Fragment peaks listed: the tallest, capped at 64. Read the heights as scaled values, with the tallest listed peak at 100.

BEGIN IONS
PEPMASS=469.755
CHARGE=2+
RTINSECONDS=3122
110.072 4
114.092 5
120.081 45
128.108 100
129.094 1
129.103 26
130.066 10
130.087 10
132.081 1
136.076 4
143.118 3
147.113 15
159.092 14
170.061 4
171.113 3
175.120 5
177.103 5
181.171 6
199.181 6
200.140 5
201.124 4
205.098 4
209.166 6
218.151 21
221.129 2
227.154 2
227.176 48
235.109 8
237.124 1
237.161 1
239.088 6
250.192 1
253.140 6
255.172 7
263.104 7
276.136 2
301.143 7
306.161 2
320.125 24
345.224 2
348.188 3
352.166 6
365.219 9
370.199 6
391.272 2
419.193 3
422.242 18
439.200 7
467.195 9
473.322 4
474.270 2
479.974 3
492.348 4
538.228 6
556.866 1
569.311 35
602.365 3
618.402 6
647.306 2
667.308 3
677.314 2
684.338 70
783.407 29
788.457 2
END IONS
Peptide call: [Acetyl]-LVDFGFAK [0.99]
Elemental formula: C46H67N9O12 | Bonds covered: 7 of 7 | Order not shown by the fragments: none
Annotated peaks: 128.108 = a1, 684.338 = y6, 227.176 = a2, 120.081 = Imm-F, 569.311 = y5, 783.407 = y7, 129.103 = y1-18, 320.125 = internal-DFG, 218.151 = y2, 422.242 = y4, 147.113 = y1, 130.087 = y1-17, 365.219 = y3, 467.195 = internal-DFGF, 235.109 = internal-DF-28, 263.104 = internal-DF, 255.172 = b2, 370.199 = b3, 352.166 = internal-FGF, 200.140 = y2-18, 177.103 = internal-FG-28, 201.124 = y2-17, 205.098 = internal-FG, 419.193 = internal-VDFG, 667.308 = y6-17, 276.136 = internal-GFA, 237.161 = b2-18

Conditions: Biological source: Homo sapiens. The protein sample was treated with trypsin for digestion. Fragmented by HCD.